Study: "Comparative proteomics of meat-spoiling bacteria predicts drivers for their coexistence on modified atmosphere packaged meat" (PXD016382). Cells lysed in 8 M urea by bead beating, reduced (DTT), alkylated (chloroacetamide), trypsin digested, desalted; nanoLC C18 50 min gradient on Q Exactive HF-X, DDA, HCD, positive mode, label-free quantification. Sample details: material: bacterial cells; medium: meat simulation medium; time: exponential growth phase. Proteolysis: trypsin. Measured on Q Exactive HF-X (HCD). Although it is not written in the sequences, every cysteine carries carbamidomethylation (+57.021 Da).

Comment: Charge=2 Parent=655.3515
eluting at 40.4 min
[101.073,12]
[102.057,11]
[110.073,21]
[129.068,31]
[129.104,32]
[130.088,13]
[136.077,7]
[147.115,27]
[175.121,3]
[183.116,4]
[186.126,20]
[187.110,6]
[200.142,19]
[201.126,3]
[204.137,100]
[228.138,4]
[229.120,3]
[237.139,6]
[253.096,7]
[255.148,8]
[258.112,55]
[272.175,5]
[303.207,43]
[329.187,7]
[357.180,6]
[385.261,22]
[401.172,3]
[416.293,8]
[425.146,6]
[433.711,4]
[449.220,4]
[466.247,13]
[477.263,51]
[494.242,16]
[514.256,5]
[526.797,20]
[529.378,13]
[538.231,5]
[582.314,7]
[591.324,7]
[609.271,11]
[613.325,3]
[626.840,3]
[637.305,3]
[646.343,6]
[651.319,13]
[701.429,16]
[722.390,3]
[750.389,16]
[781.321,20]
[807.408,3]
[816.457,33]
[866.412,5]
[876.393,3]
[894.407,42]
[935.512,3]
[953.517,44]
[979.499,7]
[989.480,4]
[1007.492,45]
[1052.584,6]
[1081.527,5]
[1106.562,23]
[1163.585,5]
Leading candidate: GAEVHDGDLLVGK
Confidence in the match: moderate
Alternative assignments: GAEVHDGDILVGK, very weak
Peak assignments, taking the likeliest candidate: {"204.137": "y2", "258.112": "b3", "477.263": "y9^2", "1007.492": "b10", "953.517": "y9", "303.207": "y3", "894.407": "b9", "816.457": "y8", "129.104": "y1-H2O", "129.068": "b2", "147.115": "y1", "1106.562": "b11", "110.073": "imm(H)", "526.797": "y10^2", "186.126": "y2-H2O", "781.321": "b8", "494.242": "b5", "701.429": "y7", "130.088": "y1-NH3", "466.247": "a5", "529.378": "y5", "101.073": "a2", "609.271": "b6", "102.057": "imm(E)", "416.293": "y4", "591.324": "y11^2", "979.499": "a10", "329.187": "a4", "582.314": "y11-H2O^2", "253.096": "int(HD)", "1052.584": "y10", "187.110": "y2-NH3", "646.343": "precursor-H2O^2", "357.180": "b4", "237.139": "int(VH)", "425.146": "int(HDGD)", "866.412": "a9", "1163.585": "b12", "989.480": "b10-H2O", "876.393": "b9-H2O", "201.126": "int(EV-CO)", "229.120": "int(EV)", "935.512": "y9-H2O", "626.840": "y12^2", "401.172": "int(DGDL)"}